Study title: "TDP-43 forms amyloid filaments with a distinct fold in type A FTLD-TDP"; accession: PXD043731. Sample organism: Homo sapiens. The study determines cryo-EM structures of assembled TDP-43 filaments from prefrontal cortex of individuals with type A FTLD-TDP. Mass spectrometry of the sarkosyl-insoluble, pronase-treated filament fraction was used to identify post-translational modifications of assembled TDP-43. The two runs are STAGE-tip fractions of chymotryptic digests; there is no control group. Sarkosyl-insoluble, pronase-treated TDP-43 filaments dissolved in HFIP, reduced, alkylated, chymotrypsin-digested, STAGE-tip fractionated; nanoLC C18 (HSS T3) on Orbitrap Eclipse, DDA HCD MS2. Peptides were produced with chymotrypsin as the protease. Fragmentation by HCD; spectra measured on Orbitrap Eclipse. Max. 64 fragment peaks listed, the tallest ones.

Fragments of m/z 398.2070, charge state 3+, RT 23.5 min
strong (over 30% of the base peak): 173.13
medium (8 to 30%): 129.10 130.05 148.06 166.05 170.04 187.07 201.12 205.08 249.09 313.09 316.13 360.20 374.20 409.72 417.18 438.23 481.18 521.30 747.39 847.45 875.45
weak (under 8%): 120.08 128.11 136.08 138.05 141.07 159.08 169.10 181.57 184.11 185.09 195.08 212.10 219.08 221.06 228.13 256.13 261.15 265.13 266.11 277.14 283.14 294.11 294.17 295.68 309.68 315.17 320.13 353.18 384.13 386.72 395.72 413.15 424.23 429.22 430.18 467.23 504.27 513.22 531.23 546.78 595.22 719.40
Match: HRLGGPEAGLGE
Confidence in the match: 0.99
Elemental formula: C50H81N17O17 | Calculated monoisotopic mass: 1191.5996 Da | Precursor error: -0.4 ppm | Cleavages seen: 8 of 11 | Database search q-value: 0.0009 | Neutral mass: 1191.599 Da | Cleavage: one end was not made by the enzyme | Order taken from the database: H1-R2, L3-G5
Marked peaks:
130.05  y1-H2O
148.06  y1
187.07  y2-H2O
205.08  y2
212.10  int. GGP
228.13  int. LGG
261.15  b5²⁺
277.14  b2-NH3
294.17  b2
309.68  b6²⁺
374.20  b7²⁺
409.72  b8²⁺
429.22  b9-H2O²⁺
438.23  b9²⁺
504.27  b5-NH3
521.30  b5
719.40  a7
747.39  b7
847.45  a9
875.45  b9